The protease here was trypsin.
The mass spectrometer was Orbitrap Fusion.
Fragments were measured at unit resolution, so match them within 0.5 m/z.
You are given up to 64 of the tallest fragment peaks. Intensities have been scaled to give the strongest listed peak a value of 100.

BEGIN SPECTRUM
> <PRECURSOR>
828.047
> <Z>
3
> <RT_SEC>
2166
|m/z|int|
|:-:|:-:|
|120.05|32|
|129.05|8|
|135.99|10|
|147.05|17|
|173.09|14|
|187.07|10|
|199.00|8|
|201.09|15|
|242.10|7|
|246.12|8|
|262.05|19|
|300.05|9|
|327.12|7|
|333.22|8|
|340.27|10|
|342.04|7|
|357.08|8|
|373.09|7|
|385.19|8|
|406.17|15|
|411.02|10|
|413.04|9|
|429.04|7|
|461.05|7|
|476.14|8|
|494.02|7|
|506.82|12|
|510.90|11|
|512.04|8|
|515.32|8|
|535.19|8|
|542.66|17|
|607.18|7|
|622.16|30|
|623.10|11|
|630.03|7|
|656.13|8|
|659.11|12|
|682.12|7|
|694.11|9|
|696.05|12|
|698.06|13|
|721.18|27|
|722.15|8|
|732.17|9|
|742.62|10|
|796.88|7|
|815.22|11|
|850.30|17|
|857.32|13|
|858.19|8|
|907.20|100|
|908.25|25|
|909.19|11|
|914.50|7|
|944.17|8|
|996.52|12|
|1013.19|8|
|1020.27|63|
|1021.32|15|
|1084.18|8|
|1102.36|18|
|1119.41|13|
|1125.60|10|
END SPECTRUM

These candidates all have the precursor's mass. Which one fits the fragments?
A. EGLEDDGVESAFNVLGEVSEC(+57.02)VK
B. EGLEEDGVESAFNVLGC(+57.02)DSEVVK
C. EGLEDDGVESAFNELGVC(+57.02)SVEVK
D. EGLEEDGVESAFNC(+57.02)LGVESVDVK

(A)
Matching b and y ions: 18 for A, 6 for B, 12 for C and 5 for D.

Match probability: 99%
Fragment matches:
y8: 907.20
y9: 1020.27
imm(F): 120.05
y5: 622.16
y6: 721.18
y8 M+1: 908.25
b11: 1102.36
y1: 147.05
b11-H2O²⁺: 542.66
y7: 850.30
y3: 406.17
y9 M+1: 1021.32
b7-H2O: 698.06
y10: 1119.41
b6: 659.11
y9²⁺: 510.90
b8: 815.22
y5 M+1: 623.10
b2: 187.07
b4-H2O: 411.02
b14²⁺: 732.17
b3: 300.05
y2: 246.12
b9: 944.17
b10-H2O: 1013.19
y4: 535.19
y1-H2O: 129.05
y6 M+1: 722.15
b4: 429.04